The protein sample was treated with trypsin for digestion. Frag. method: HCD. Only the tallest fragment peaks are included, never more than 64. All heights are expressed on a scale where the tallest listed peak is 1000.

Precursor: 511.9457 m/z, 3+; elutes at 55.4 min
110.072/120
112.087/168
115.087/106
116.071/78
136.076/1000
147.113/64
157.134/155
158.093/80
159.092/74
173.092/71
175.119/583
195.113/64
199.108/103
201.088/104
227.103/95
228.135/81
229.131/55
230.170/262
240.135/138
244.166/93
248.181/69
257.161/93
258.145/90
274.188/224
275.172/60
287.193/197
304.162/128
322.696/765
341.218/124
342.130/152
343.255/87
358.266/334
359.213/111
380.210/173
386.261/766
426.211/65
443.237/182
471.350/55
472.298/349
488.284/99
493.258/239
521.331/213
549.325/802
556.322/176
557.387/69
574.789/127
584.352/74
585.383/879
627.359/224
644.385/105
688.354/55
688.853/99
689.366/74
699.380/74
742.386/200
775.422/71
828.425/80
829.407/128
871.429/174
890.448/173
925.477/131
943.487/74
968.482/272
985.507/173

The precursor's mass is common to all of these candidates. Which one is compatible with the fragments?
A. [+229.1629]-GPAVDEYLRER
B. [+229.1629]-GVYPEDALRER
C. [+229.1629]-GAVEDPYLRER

B, which is [+229.1629]-GVYPEDALRER. Matches among the b and y ions: 3 for A, 13 for B and 3 for C.

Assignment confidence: secure, 99%
Fragment ions: 112.09 immonium R-NH3, 136.08 immonium Y, 158.09 y1-NH3+, 175.12 y1+, 199.11 int. PE-CO, 227.10 int. PE, 230.17 whole tag, 287.19 b1+, 304.16 y2+, 322.70 y5++, 342.13 int. PED, 358.27 a2+, 380.21 y6++, 386.26 b2+, 443.24 y3-NH3+, 493.26 y8++, 521.33 a3+, 549.33 b3+, 556.32 y4-NH3+, 574.79 y9++, 627.36 y5-NH3+, 644.39 y5+, 742.39 y6-NH3+, 775.42 b5+, 871.43 y7-NH3+, 890.45 b6+, 968.48 y8-NH3+, 985.51 y8+